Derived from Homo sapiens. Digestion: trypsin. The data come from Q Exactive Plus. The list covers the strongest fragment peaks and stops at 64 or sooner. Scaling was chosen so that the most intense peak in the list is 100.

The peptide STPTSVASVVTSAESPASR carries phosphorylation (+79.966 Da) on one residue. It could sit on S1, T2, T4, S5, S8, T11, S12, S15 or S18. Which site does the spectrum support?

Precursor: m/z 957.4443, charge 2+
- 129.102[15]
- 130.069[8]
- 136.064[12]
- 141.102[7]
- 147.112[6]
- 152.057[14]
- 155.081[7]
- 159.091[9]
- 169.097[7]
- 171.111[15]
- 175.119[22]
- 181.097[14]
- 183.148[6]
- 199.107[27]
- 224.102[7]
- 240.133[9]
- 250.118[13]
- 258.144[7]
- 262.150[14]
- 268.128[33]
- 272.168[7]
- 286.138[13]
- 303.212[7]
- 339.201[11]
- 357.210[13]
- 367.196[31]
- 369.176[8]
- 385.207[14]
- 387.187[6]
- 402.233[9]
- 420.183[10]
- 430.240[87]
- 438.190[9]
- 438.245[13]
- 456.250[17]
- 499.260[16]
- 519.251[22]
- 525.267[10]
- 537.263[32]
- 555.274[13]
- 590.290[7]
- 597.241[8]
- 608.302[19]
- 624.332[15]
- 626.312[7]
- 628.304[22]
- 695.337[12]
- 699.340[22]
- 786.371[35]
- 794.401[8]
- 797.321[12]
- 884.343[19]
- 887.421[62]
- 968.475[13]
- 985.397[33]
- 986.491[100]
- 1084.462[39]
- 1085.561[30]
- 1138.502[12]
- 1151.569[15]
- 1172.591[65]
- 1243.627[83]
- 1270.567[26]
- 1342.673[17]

The modification is on S15: STPTSVASVVTSAES[+79.9663]PASR. The evidence from y5 at 597.241 and y7 at 797.321 fits S15 and not S12. When tested against y2 at 262.150 and y4 at 430.240, the placement at S15 holds and the placement at S18 does not. When tested against y5 at 597.241, y7 at 797.321 and y8 at 884.343, the placement at S15 holds and the placement at T11 does not.

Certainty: firm, 99%
Annotation:
141.102,internal-PA-28
169.097,internal-PA
171.111,internal-VA
175.119,y1
181.097,internal-TP-18
199.107,internal-TP
258.144,a3
262.150,y2
268.128,b3-18
286.138,b3
357.210,internal-VASV
369.176,b4-18
385.207,internal-PTSV
387.187,b4
430.240,y4
499.260,y5-98
555.274,b6-18
597.241,y5
626.312,b7-18
628.304,y6-98
699.340,y7-98
786.371,y8-98
797.321,y7
884.343,y8
887.421,y9-98
985.397,y9
986.491,y10-98
1084.462,y10
1085.561,y11-98
1172.591,y12-98
1243.627,y13-98
1270.567,y12
1342.673,y14-98